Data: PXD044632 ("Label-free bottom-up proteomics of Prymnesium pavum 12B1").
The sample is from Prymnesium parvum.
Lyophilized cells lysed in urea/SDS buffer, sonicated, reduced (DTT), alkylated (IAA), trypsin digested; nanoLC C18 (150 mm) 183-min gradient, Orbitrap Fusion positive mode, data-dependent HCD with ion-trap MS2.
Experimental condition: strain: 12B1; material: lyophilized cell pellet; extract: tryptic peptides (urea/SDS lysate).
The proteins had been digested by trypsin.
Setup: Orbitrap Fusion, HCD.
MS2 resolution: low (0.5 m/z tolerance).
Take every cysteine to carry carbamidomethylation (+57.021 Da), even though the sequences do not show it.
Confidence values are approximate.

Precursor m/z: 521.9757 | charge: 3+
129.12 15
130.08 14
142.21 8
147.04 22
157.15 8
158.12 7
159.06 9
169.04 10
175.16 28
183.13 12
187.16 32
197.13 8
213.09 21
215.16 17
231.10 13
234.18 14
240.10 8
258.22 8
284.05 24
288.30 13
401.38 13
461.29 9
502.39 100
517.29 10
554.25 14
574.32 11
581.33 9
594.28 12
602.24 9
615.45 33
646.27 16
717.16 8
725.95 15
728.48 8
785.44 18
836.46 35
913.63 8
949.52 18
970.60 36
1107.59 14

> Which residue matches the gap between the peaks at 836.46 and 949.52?
A gap of 113.06 fits leucine or isoleucine (L/I), residue mass 113.08.

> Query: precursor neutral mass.
In daltons, 1562.905, from (m/z − 1.00728) × 3.

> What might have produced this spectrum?
1. ITELHGANLLTLLR: 0.99

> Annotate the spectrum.
175.16 -> y1 | 288.30 -> y2 | 401.38 -> y3 | 502.39 -> y4 | 615.45 -> y5 | 728.48 -> y6 | 913.63 -> y8 | 970.60 -> y9 | 1107.59 -> y10 | 554.25 -> y10^2 | 725.95 -> y13^2 | 215.16 -> b2 | 594.28 -> b5 | 836.46 -> b8 | 949.52 -> b9 | 157.15 -> y1-H2O | 717.16 -> y13-H2O^2 | 197.13 -> b2-H2O | 187.16 -> a2